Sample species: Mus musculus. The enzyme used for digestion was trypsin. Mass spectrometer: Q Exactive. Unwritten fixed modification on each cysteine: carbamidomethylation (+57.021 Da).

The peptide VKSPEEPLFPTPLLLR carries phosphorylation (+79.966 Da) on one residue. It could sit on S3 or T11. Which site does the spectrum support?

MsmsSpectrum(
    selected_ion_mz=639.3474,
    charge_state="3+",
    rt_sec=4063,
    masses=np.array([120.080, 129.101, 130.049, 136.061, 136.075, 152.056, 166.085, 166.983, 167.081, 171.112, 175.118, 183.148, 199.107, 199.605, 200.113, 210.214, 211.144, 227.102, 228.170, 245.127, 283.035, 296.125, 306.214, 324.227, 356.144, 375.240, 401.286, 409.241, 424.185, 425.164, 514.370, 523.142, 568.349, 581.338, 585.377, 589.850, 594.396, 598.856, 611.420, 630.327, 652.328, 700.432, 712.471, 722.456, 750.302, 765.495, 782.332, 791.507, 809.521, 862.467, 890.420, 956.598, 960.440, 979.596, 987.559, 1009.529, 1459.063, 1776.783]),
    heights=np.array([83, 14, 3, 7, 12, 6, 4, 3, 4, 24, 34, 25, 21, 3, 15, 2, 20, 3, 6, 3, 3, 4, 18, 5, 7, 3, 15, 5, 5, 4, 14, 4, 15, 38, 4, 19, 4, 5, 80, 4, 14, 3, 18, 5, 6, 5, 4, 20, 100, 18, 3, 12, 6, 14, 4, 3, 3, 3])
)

It sits on S3: VKS[+79.9663]PEEPLFPTPLLLR. The ions y(6) at 712.471, y(7) at 809.521 and y(8) at 956.598 fit S3 and not T11.

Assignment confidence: 99%
Interpreted peaks: 175.118 -> y(1) +R; 401.286 -> y(3) +LL; 514.370 -> y(4) +L; 611.420 -> y(5) +P; 306.214 -> y(5)^2+; 712.471 -> y(6) +T; 809.521 -> y(7) +P; 956.598 -> y(8) +F; 228.170 -> b(2) +VK; 750.302 -> b(6); 424.185 -> b(7)^2+ +P; 960.440 -> b(8) +L; 594.396 -> y(5)-NH3; 791.507 -> y(7)-H2O; 211.144 -> b(2)-NH3; 652.328 -> b(6)-H3PO4; 862.467 -> b(8)-H3PO4; 1009.529 -> b(9)-H3PO4; 171.112 -> internal-PT-CO; 199.107 -> internal-PT; 227.102 -> internal-PE; 245.127 -> internal-FP; 324.227 -> internal-PLL; 356.144 -> internal-PEE; 409.241 -> internal-PTPL; 523.142 -> internal-S[+79.9663]PEE; 120.080 -> F immonium